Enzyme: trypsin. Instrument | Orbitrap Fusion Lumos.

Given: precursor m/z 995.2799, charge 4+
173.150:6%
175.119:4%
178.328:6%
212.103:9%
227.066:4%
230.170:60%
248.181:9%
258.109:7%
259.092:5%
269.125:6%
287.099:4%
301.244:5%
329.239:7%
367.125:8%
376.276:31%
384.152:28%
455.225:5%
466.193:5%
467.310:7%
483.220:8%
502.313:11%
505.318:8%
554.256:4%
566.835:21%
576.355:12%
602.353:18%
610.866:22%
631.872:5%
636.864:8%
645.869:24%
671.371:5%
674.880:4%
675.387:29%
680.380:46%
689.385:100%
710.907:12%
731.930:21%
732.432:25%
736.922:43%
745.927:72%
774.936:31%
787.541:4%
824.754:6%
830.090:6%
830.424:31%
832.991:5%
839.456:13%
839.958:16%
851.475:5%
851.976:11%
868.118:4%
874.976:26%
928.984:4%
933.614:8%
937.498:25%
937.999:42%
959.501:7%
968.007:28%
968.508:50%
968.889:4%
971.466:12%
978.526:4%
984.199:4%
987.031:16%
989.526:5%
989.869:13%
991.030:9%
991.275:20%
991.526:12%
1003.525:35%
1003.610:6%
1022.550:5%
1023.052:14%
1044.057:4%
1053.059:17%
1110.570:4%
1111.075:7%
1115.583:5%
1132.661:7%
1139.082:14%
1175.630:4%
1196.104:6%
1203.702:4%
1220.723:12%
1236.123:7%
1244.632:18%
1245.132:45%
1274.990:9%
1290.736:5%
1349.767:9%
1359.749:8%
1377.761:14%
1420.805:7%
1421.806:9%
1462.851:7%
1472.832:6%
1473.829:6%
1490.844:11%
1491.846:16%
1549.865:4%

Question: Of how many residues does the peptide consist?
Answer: 31 residues in total.

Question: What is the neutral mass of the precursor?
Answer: 3977.090 Da, i.e. (m/z − 1.00728) × 4.

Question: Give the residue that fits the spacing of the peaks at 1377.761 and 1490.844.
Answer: The peaks are 113.083 apart, matching leucine or isoleucine (L/I) with residue mass 113.084.

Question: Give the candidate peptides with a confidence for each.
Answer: (+229.16)-VTK(+229.16)SEEASSLPNGDVAGEAEGAAEGTEK(+229.16)AEK(+229.16) (99%)

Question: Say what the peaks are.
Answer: b9^2 at 689.385, b10^2 at 745.927, tag ion at 230.170, y15^2 isotope at 968.508, b9-H2O^2 at 680.380, y21^2 isotope at 1245.132, b10-H2O^2 at 736.922, b14^2 isotope at 937.999, y16^2 at 1003.525, y1 at 376.276, y11^2 at 774.936, y8^2 at 675.387, y15^2 at 968.007, PNGD internal at 384.152, y13^2 at 874.976, b14^2 at 937.498, b8^2 at 645.869, y7^2 at 610.866, b6^2 at 566.835, precursor-NH3^4 isotope at 991.275, y21^2 at 1244.632, b7^2 at 602.353, y17^2 at 1053.059, b15^2 at 987.031, y12^2 isotope at 839.958, y10 at 1491.846, b9 at 1377.761, y19^2 at 1139.082, y12^2 at 839.456, y3 at 576.355, y7 at 1220.723, y9^2 at 710.907, precursor-NH3^4 2nd isotope at 991.526, b5^2 at 502.313, b10 at 1490.844, PN internal at 212.103, precursor-NH3^4 at 991.030, y8 at 1349.767, y9 isotope at 1421.806, b9-H2O at 1359.749, b8-H2O^2 at 636.864, PNGDV internal at 483.220, y2 at 505.318, y4 at 933.614, b1 at 329.239, y9 at 1420.805, b6 at 1132.661, AGE internal at 258.109, y4^2 at 467.310, a10 at 1462.851, y18^2 isotope at 1111.075, y15-NH3^2 at 959.501, y21-NH3^2 at 1236.123, PNG internal at 269.125, y20^2 at 1196.104, b10-NH3 at 1473.829, b10-H2O at 1472.832, b5 at 1003.610, y21^3 at 830.090, b8 at 1290.736, b18^2 at 1115.583, b12^2 at 851.475, b16^2 at 1022.550, a1 at 301.244, EE internal at 259.092, b7 at 1203.702, b15-NH3^2 at 978.526, b3 at 787.541, PNGDVA internal at 554.256, y18^2 at 1110.570, b14-NH3^2 at 928.984, NGD internal at 287.099, y17-H2O^2 at 1044.057

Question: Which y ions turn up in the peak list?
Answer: y1, y2, y3, y4, y7, y8, y9, y10, y11, y12, y13, y15, y16, y17, y18, y19, y20 and y21.